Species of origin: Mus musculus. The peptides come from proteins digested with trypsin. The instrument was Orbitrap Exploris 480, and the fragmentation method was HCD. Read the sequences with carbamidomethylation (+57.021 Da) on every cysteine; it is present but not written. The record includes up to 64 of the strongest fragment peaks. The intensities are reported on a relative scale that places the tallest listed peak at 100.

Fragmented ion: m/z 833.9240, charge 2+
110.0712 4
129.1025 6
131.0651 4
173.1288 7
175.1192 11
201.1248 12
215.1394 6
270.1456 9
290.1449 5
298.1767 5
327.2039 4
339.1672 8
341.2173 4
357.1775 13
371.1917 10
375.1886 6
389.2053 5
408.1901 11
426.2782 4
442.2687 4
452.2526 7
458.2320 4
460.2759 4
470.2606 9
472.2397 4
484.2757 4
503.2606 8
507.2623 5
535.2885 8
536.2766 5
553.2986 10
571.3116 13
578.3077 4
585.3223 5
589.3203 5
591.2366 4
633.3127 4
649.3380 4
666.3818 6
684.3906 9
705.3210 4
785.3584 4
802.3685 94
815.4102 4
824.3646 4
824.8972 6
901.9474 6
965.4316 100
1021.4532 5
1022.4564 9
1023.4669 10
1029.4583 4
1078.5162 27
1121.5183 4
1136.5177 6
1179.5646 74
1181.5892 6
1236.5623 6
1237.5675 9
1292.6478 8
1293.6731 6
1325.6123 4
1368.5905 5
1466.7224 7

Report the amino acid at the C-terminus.
Residue: arginine (R).

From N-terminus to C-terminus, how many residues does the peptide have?
Residues: 16.

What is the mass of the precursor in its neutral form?
It comes to 1665.833 Da, via (m/z − 1.00728) × 2.

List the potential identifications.
VTSSITIYPSDSSGPR
Confidence: probable

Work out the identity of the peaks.
a2 = 173.1288, y1 = 175.1192, b2 = 201.1248, internal IT = 215.1394, b3-18 = 270.1456, b4-18 = 357.1775, b4 = 375.1886, internal TSSI = 389.2053, b5-18 = 470.2606, y5 = 503.2606, b6-18 = 571.3116, b6 = 589.3203, b7-18 = 684.3906, y7 = 705.3210, y8 = 802.3685, y9 = 965.4316, y10 = 1078.5162, y11 = 1179.5646, y12 = 1292.6478, y14 = 1466.7224

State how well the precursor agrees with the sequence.
The deviation from the calculated m/z of 833.9178 is +7.5 ppm.